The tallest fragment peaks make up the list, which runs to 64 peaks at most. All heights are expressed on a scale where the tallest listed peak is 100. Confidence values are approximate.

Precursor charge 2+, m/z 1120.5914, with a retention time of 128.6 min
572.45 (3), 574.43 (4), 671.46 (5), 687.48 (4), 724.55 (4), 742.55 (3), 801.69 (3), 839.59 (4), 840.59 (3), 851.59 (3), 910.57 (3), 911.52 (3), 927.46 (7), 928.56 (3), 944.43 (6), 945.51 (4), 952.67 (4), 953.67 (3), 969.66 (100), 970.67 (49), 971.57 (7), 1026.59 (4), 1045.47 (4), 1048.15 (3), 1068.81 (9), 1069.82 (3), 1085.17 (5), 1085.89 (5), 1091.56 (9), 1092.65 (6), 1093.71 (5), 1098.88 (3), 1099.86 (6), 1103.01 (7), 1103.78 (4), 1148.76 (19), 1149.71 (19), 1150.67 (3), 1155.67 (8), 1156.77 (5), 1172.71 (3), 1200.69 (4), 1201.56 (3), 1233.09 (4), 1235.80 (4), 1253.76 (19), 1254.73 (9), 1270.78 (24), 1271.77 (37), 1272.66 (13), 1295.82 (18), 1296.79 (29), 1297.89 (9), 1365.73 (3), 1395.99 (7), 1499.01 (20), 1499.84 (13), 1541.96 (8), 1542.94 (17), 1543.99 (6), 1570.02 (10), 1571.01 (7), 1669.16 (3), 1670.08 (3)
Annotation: 574.43 [y5], 687.48 [y6], 801.69 [y7], 969.66 [y9], 1068.81 [y10], 1270.78 [y12], 1499.01 [y14], 1570.02 [y15], 1669.16 [y16], 572.45 [b5], 671.46 [b6], 742.55 [b7], 1172.71 [b11], 1271.77 [b12], 724.55 [b7-H2O], 839.59 [b8-H2O], 1155.67 [b11-NH3], 1253.76 [b12-H2O or y12-NH3], 1069.82 [y10+i], 1156.77 [b11-NH3+i], 1272.66 [b12+i], 1499.84 [y14+i], 1571.01 [y15+i], 1670.08 [y16+i]
Plausible peptides:
1. SIEEIVAN[Deamidated]LDSVPANIQTAVR, probability 0.98
Modified residues: deamidation on N8
Calculated monoisotopic mass: 2239.1696 Da
Mass error: -0.6 ppm
Bond coverage: 9 of 20
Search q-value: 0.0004
From protein: Superoxide dismutase [Mn/Fe] 1 (sodA, P0A0J1)
Taxon: Staphylococcus aureus
Stretches of unproven order: S1-I5, N8-L9, D10-S11, P13-A14, Q17-R21

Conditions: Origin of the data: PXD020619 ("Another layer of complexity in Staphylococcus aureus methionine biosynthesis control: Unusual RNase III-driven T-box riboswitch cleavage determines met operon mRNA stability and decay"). The biological material was derived from Staphylococcus aureus subsp. aureus str. Newman. The digest was prepared with trypsin. Fragmentation by CID. Fragment masses are of low resolution, good to about 0.5 m/z.